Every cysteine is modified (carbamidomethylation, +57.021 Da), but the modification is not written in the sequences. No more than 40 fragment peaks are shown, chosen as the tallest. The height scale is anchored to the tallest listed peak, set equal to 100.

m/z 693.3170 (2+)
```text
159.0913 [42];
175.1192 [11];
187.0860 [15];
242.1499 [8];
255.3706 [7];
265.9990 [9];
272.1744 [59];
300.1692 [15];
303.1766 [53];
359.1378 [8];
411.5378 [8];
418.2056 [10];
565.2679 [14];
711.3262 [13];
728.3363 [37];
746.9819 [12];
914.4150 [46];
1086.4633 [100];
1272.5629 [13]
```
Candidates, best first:
  LWGDWYFDAGR, probability 0.99
Mods: none
Monoisotopic mass: 1384.6200 Da
Precursor error: -0.4 ppm
Cleavages seen: 8 of 10
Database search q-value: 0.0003
Stretches of unproven order: G3-D4, A9-G10
Fragment annotation:
| m/z | ion |
|---|---|
| 159.0913 | imm W |
| 175.1192 | y1 |
| 272.1744 | a2 |
| 300.1692 | b2 |
| 303.1766 | y3 |
| 359.1378 | internal WGD |
| 418.2056 | y4 |
| 565.2679 | y5 |
| 728.3363 | y6 |
| 914.4150 | y7 |
| 1086.4633 | y9 |
| 1272.5629 | y10 |

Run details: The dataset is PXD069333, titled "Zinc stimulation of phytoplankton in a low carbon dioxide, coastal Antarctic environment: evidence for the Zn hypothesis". Shipboard incubation experiments with natural coastal Antarctic phytoplankton communities tested whether zinc, iron and vitamin B12 limit growth. Seawater was amended with iron, zinc, B12, combinations, or the iron chelator desferrioxamine B, and the biomass was analysed by metaproteomics to detect zinc and iron stress proteins. Protease used: trypsin. MS/MS acquired on Orbitrap Fusion.